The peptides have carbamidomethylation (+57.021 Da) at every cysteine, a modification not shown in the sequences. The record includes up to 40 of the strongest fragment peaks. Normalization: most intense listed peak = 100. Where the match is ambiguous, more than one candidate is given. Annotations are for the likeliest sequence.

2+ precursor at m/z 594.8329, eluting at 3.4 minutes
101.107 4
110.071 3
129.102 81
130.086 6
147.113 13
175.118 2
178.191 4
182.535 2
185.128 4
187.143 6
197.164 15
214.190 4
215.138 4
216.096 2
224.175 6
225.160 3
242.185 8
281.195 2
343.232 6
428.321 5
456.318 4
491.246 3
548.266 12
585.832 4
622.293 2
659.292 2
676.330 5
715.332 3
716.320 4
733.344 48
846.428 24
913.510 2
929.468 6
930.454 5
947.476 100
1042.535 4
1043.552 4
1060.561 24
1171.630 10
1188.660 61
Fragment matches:
147.113  y1 +K
491.246  y4 +NTE
548.266  y5 +G
676.330  y6 +Q
733.344  y7 +G
846.428  y8 +I
947.476  y9 +T
1060.561  y10 +I
242.185  b2 +KI
343.232  b3 +T
456.318  b4 +I
913.510  b9
129.102  y1-18
130.086  y1-17
659.292  y6-17
715.332  y7-18
716.320  y7-17
929.468  y9-18
930.454  y9-17
224.175  b2-18
225.160  b2-17
101.107  a1
214.190  a2
428.321  a4
585.832  precursor-18(2+)
1188.660  precursor
187.143  internal IT-28
215.138  internal IT
216.096  internal NT
ID: KITIGQGNTEK
Conf.: very strong, 99%
Modifications: none | Precursor error: +0.2 ppm | Bonds covered: 9 of 10 | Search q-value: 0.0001 | Observed mass: 1187.651 Da

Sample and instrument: Proteins were subjected to digestion with trypsin. Measured on Orbitrap Fusion Lumos.